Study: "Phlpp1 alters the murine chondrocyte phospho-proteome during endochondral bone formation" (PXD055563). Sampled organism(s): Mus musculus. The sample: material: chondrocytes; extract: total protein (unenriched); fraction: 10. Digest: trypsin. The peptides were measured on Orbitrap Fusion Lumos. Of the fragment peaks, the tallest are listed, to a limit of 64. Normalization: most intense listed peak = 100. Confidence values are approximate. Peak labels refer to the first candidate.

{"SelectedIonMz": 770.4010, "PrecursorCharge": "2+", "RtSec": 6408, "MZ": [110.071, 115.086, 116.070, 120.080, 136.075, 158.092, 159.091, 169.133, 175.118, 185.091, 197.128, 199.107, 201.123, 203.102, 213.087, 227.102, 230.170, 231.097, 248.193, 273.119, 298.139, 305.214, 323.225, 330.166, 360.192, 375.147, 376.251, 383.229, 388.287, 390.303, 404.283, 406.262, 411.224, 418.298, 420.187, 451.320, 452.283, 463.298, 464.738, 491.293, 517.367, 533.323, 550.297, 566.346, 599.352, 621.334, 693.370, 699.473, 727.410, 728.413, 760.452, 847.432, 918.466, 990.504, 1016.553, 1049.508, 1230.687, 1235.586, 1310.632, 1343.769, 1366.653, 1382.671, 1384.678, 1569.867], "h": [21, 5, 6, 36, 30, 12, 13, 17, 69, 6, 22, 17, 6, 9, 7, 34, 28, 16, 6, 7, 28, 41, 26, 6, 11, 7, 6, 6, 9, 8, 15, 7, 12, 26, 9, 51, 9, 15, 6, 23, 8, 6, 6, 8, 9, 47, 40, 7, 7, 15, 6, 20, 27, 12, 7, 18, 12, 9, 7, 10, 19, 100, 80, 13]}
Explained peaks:
m/z 120.080: immonium F
m/z 158.092: y1-NH3
m/z 159.091: immonium W
m/z 175.118: y1
m/z 273.119: y2-NH3
m/z 298.139: int(APE)
m/z 305.214: cleaved tag
m/z 411.224: int(PEAL)
m/z 420.187: y3-NH3
m/z 463.298: a1
m/z 491.293: b1
m/z 550.297: y4
m/z 621.334: y5
m/z 693.370: b3
m/z 847.432: y7
m/z 918.466: y8
m/z 990.504: b6
m/z 1049.508: y9
Peptide call: (+304.21)-WMAPEALFDR (0.99)
Theoretical neutral mass: 1538.7876 Da; Intensity explained: 37%; Bond coverage: 6 of 9; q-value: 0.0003; Neutral mass: 1538.787 Da; Residues the ladder does not order: P4-E5, L7-D9